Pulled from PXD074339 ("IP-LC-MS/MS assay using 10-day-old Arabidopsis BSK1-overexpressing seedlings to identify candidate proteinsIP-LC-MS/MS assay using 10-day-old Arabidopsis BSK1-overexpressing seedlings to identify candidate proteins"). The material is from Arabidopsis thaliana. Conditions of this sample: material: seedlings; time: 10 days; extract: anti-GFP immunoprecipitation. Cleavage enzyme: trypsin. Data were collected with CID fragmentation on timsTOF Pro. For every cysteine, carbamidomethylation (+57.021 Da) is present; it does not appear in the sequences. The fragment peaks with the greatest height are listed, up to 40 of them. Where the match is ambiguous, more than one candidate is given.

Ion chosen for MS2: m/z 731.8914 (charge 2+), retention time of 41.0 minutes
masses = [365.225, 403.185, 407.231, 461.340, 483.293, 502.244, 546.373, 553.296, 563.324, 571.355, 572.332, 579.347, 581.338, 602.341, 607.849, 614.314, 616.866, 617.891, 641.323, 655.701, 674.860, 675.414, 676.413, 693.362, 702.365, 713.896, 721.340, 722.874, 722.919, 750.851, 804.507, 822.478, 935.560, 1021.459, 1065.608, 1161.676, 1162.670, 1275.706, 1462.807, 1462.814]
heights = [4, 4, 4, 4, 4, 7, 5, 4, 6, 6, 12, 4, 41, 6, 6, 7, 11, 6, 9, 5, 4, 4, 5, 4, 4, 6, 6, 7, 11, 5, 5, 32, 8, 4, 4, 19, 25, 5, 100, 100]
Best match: ETAPEIFESAIKK
Assignment confidence: strong, 90%
PTMs: none
Precursor mass error: -2.2 ppm
Explained intensity: 49%
Cleavages seen: 4 of 12
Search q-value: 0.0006
Fragment annotation: y5 = 546.373; y6 = 675.414; y7 = 822.478; y10 = 1161.676; y10^2 = 581.338; b6 = 641.323; y10-H2O^2 = 572.332; y11-H2O^2 = 607.849; precursor = 1462.807; y10 13C = 1162.670